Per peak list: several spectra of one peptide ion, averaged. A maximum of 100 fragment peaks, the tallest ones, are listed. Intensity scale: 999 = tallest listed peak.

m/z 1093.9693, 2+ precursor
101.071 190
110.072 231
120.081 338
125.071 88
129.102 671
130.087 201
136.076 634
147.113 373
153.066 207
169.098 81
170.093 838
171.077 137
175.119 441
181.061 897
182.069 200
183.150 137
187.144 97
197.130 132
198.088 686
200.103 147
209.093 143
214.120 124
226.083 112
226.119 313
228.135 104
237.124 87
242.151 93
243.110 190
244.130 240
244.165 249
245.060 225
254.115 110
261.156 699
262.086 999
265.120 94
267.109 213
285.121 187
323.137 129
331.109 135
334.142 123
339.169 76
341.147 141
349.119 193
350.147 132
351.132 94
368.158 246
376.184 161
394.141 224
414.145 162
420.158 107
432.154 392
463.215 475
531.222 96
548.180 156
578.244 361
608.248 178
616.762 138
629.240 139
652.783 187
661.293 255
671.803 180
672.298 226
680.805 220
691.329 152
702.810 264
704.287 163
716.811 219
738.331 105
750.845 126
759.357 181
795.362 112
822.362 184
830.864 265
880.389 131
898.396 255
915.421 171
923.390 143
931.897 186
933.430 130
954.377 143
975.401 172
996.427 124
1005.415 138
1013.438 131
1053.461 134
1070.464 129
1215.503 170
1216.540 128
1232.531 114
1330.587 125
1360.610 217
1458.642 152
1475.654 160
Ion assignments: y1 +K 147.113 | y2 +N 261.156 | y3 +D 376.184 | y4 +S 463.215 | y11 1360.610 | y11(2+) 680.805 | y12 +D 1475.654 | y12(2+) 738.331 | b2 +NM[Oxidation] 262.086 | b3 +S 349.119 | b10 1216.540 | b11 +N 1330.587 | b12 +Q 1458.642 | y1-H2O 129.102 | y1-NH3 130.087 | y2-NH3 244.130 | y8-NH3 954.377 | y11-H2O(2+) 671.803 | y11-NH3(2+) 672.298 | b2-CH4SO 198.088 | b2-NH3 245.060 | b3-CH4SO 285.121 | b3-H2O 331.109 | b4-H2O 432.154 | imm Q 101.071 | imm Y 136.076
Best match: NM[Oxidation]STYVDYIINQIDSDNK + a potassium ion in place of a proton (+37.956 Da) (site open) (confidence 0.99)

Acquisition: Species: Escherichia coli. Peptides were fragmented with HCD.